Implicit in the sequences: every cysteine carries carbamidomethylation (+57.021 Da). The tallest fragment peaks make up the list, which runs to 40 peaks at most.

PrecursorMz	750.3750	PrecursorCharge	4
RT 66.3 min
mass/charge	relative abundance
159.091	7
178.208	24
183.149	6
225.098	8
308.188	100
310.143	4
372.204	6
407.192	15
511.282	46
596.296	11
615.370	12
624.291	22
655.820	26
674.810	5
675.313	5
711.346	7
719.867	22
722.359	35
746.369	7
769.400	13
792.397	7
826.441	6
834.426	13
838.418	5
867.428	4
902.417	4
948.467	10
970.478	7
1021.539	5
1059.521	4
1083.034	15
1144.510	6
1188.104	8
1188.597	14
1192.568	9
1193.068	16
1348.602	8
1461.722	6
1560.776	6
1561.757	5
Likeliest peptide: GVGWSHPLPQCEIVKCEPPPDIRNGR
Assignment confidence: fairly confident
Close rivals: none
Mods: only the fixed ones; Molecular formula: C130H204N40O38S2; Monoisotopic mass: 2997.4702 Da; Intensity explained: 82%; Backbone bonds with an ion: 9 of 25; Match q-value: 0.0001; Precursor neutral mass: 2997.471 Da; Order not fixed by the main ion series: G1-H6, P7-L8, P9-Q10, C11-E12, C16-E17, P18-D21, I22-R26
Assignments:
  615.370 y5
  308.188 y5²⁺
  511.282 y9²⁺
  655.820 y11²⁺
  719.867 y12²⁺
  769.400 y13²⁺
  970.478 y16²⁺
  1083.034 y18²⁺
  722.359 y18³⁺
  1188.104 y20²⁺
  792.397 y20³⁺
  624.291 b6
  834.426 b8
  1348.602 b12
  674.810 b12²⁺
  1560.776 b14
  1192.568 b21²⁺
  711.346 y12-NH3²⁺
  596.296 a6
  225.098 int SH
  310.143 int PPD
  407.192 int PPPD
  159.091 immonium W
  675.313 b12²⁺+i
  1188.597 y20²⁺+i
  1193.068 b21²⁺+i

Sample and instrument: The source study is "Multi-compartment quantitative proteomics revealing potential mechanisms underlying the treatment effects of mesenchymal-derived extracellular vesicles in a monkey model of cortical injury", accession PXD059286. Origin (species): Macaca mulatta. Conditions of this sample: material: depleted plasma; health: cortical injury of primary motor cortex; time: 14 days after injury (before second infusion). Proteins were digested with trypsin. Mass spectrometer Orbitrap Fusion Lumos, fragmentation HCD.